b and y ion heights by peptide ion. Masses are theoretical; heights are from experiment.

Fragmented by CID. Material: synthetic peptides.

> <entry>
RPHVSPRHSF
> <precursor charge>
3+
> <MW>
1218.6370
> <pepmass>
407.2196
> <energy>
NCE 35
ProductMz, Height, Annotation
166.086, 30, y1
196.114, 4, b3^2+
245.648, 12, b4^2+
253.118, 13, y2
254.161, 100, b2
289.164, 41, b5^2+
322.169, 10, y5^2+
337.690, 3, b6^2+
365.685, 17, y6^2+
390.177, 24, y3
391.220, 48, b3
415.741, 11, b7^2+
483.749, 78, y8^2+
484.270, 97, b8^2+
490.288, 9, b4
527.786, 55, b9^2+
532.275, 7, y9^2+
546.278, 6, y4
577.320, 3, b5
643.331, 35, y5
674.373, 1, b6
730.363, 19, y6
829.432, 4, y7
830.474, 3, b7

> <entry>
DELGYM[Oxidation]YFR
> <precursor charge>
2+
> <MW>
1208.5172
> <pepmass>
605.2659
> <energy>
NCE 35
ProductMz, Height, Annotation
175.119, 3, y1
245.077, 28, b2
316.647, 1, y4^2+
322.187, 10, y2
358.161, 10, b3
398.178, 4, y5^2+
415.182, 9, b4
426.689, 2, y6^2+
483.231, 100, y7^2+
485.251, 18, y3
547.752, 9, y8^2+
578.246, 16, b5
632.286, 28, y4
725.281, 9, b6
795.349, 31, y5
852.371, 95, y6
888.344, 6, b7
965.455, 27, y7
1035.413, 8, b8
1094.498, 1, y8

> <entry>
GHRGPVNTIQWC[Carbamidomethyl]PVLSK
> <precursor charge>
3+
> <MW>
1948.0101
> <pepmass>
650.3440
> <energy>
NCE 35
ProductMz, Height, Annotation
195.088, 1, b2
234.145, 3, y2
253.135, 1, b5^2+
272.179, 1, y5^2+
302.669, 2, b6^2+
347.229, 5, y3
351.189, 2, b3
352.194, 2, y6^2+
359.691, 4, b7^2+
408.210, 1, b4
410.215, 25, b8^2+
445.234, 7, y7^2+
446.297, 3, y4
466.757, 100, b9^2+
505.263, 1, b5
509.263, 13, y8^2+
530.786, 39, b10^2+
543.350, 16, y5
565.805, 4, y9^2+
604.331, 5, b6
616.329, 3, y10^2+
623.826, 30, b11^2+
673.350, 1, y11^2+
703.381, 29, y6
703.841, 29, b12^2+
718.374, 4, b7
752.367, 2, b13^2+
771.411, 1, y13^2+
799.922, 1, y14^2+
801.902, 9, b14^2+
819.422, 4, b8
877.972, 1, y15^2+
889.460, 39, y7
901.960, 8, b16^2+
932.506, 12, b9
1017.519, 51, y8
1060.565, 5, b10
1130.603, 2, y9
1231.650, 1, y10
1246.644, 1, b11
1345.693, 1, y11
1444.762, 1, y12

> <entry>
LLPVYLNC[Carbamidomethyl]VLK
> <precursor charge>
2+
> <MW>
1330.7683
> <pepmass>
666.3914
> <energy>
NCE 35
ProductMz, Height, Annotation
227.175, 1, b2
260.197, 1, y2
317.173, 1, y5^2+
324.228, 1, b3
359.265, 1, y3
423.297, 1, b4
455.247, 1, y7^2+
504.781, 1, y8^2+
519.296, 1, y4
553.307, 100, y9^2+
586.360, 1, b5
609.849, 1, y10^2+
633.339, 3, y5
699.444, 1, b6
746.423, 2, y6
813.487, 1, b7
909.486, 6, y7
973.518, 1, b8
1008.555, 1, y8
1072.586, 1, b9
1105.607, 7, y9
1185.670, 1, b10
1218.692, 1, y10

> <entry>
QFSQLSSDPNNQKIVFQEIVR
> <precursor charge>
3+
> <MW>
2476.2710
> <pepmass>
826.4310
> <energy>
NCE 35
ProductMz, Height, Annotation
274.187, 1, y2
276.134, 1, b2
363.166, 1, b3
387.271, 1, y3
396.224, 1, y6^2+
491.225, 1, b4
502.300, 1, y8^2+
516.314, 2, y4
566.348, 3, y9^2+
604.309, 3, b5
630.377, 2, y10^2+
644.373, 3, y5
687.399, 2, y11^2+
691.341, 4, b6
744.420, 4, y12^2+
778.373, 3, b7
791.441, 13, y6
792.946, 100, y13^2+
794.392, 41, b14^2+
843.926, 1, b15^2+
850.460, 9, y14^2+
890.509, 10, y7
893.976, 17, y15^2+
917.460, 1, b16^2+
937.492, 62, y16^2+
981.489, 1, b17^2+
990.453, 2, b9
994.034, 26, y17^2+
1003.594, 6, y8
1046.011, 1, b18^2+
1058.063, 3, y18^2+
1101.579, 27, y19^2+
1102.553, 9, b19^2+
1104.496, 1, b10
1131.688, 2, y9
1175.114, 1, y20^2+
1218.539, 1, b11
1259.747, 1, y10
1346.597, 1, b12
1373.790, 1, y11
1487.833, 1, y12
1584.886, 1, y13
1686.845, 1, b15

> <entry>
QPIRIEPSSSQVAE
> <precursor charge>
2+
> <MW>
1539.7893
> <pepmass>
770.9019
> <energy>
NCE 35
ProductMz, Height, Annotation
219.098, 2, y2
226.119, 1, b2
318.166, 4, y3
339.203, 1, b3
446.225, 3, y4
461.261, 1, b8^2+
495.304, 2, b4
533.257, 5, y5
548.293, 4, b10^2+
601.804, 5, y11^2+
608.388, 5, b5
612.323, 14, b11^2+
620.289, 3, y6
658.346, 7, y12^2+
661.857, 55, b12^2+
697.375, 65, b13^2+
707.321, 5, y7
737.430, 40, b6
804.373, 100, y8
834.483, 1, b7
921.515, 3, b8
933.416, 11, y9
1008.547, 4, b9
1046.500, 3, y10
1095.579, 4, b10
1202.601, 5, y11
1223.638, 7, b11
1315.685, 1, y12
1322.706, 3, b12
1393.743, 1, b13
1412.738, 1, y13

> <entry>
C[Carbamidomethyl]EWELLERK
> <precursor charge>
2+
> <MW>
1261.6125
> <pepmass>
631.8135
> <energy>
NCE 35
ProductMz, Height, Annotation
273.174, 9, y4^2+
290.081, 42, b2
303.214, 54, y2
394.237, 3, y6^2+
432.257, 43, y3
476.160, 50, b3
487.277, 58, y7^2+
545.341, 82, y4
551.798, 14, y8^2+
558.761, 62, b8^2+
605.202, 77, b4
658.425, 100, y5
718.286, 17, b5
787.467, 73, y6
831.371, 14, b6
960.413, 20, b7
973.547, 99, y7
1102.589, 10, y8
1116.514, 36, b8